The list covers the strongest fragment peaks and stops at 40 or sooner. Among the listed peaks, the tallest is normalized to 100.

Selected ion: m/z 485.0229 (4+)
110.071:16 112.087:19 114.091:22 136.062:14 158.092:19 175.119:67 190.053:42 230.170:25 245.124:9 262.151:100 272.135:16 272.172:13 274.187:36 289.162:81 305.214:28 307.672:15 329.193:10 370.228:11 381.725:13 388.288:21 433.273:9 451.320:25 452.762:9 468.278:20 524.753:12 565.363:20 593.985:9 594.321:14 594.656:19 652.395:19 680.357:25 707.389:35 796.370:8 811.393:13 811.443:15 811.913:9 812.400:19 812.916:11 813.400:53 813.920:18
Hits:
* (tmtpro)-QAEK(tmtpro)EEERGPR (probable, 90%)
Formula: C69[13C]14H139N21[15N]4O27; Mass error: +0.1 ppm; Intensity explained: 19%; Backbone bonds with an ion: 5 of 10; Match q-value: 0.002; From protein: Polyribonucleotide 5'-hydroxyl-kinase Clp1 (CLP1, Q92989); Position in protein: 106-116; Order taken from the database: A2-E6, E7-R8
Peak labels:
m/z 112.087: immonium R-NH3
m/z 158.092: y(1)-NH3
m/z 175.119: y(1)
m/z 272.172: y(2)
m/z 305.214: intact tag
m/z 307.672: y(5)++
m/z 329.193: y(3)
m/z 433.273: b(1)

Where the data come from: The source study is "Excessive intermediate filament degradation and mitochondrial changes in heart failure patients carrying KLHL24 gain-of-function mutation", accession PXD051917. Species sampled: Homo sapiens. Digestion of the proteins employed trypsin. Fragmentation: HCD; instrument: Orbitrap Exploris 480.